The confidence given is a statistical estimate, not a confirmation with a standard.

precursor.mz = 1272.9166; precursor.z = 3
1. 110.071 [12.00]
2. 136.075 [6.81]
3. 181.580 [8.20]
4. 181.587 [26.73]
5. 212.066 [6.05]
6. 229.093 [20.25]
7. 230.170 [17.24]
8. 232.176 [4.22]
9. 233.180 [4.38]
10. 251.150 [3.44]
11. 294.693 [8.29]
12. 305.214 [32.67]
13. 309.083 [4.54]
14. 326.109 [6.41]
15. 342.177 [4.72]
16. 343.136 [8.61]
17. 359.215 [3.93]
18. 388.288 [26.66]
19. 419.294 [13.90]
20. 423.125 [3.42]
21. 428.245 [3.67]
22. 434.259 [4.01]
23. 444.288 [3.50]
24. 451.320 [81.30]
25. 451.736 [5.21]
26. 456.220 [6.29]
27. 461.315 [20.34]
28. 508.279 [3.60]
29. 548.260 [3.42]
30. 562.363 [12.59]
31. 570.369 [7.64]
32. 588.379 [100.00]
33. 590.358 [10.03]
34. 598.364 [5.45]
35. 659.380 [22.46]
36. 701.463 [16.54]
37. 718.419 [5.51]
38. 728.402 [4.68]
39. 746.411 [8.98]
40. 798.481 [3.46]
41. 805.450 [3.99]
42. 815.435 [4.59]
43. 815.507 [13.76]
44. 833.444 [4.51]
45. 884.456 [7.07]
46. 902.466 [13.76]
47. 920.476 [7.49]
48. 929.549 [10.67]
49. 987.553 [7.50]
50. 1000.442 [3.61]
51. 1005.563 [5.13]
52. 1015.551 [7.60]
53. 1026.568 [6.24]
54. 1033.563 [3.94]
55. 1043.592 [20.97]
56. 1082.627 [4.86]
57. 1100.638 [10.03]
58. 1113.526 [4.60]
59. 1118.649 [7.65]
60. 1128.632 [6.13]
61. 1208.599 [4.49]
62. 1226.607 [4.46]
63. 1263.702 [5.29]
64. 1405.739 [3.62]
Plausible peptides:
#1 [+304.2071]-RES[+79.9663]SSSLLY[+79.9663]NNNNNNNM[+15.9949]NNINNNIHK[+304.2071] (confidence 45%)
#2 [+304.2071]-RESS[+79.9663]SSLLY[+79.9663]NNNNNNNM[+15.9949]NNINNNIHK[+304.2071] (confidence 25%)
#3 [+304.2071]-RESSS[+79.9663]SLLY[+79.9663]NNNNNNNM[+15.9949]NNINNNIHK[+304.2071] (confidence 10%)
#4 [+304.2071]-RES[+79.9663]SSS[+79.9663]LLYNNNNNNNM[+15.9949]NNINNNIHK[+304.2071] (confidence 5%)
Positional isomers that this scan does not fully resolve.
Protein's organism: Plasmodium falciparum
Matched peaks, assuming the first: 451.320 y1, 588.379 y2, 294.693 y2 2+, 701.463 y3, 815.507 y4, 929.549 y5, 1043.592 y6, 461.315 b1, 590.358 b2, 570.369 y2-H2O, 798.481 y4-NH3, 1026.568 y6-NH3, 659.380 b3-H3PO4, 746.411 b4-H3PO4, 833.444 b5-H3PO4, 920.476 b6-H3PO4, 1000.442 b6-H2O, 1033.563 b7-H3PO4, 1113.526 b7-H2O, 1226.607 b8-H2O, 562.363 a2, 229.093 NN internal, 251.150 IH internal, 342.177 NNI internal, 343.136 NNN internal, 456.220 NNIN internal, 110.071 imm. H, 136.075 imm. Y, 305.214 whole tag

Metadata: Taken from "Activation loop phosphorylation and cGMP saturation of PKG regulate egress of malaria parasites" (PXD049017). The sample material stems from Plasmodium falciparum 3D7. Conditions of this sample: strain: 3D7; material: schizonts; treatment: compound 2 for 2 h then washout for 15 min; extract: phosphopeptides (SMOAC TiO2 and Fe-NTA), high pH reversed-phase fraction; tmt mix: PKG-GFP control, pkg T695A and pkg T695E lines (rapamycin treated), 3 biological x 2 technical replicates; fraction: 4. Protease: trypsin. Fragmentation: HCD; instrument: Orbitrap Eclipse.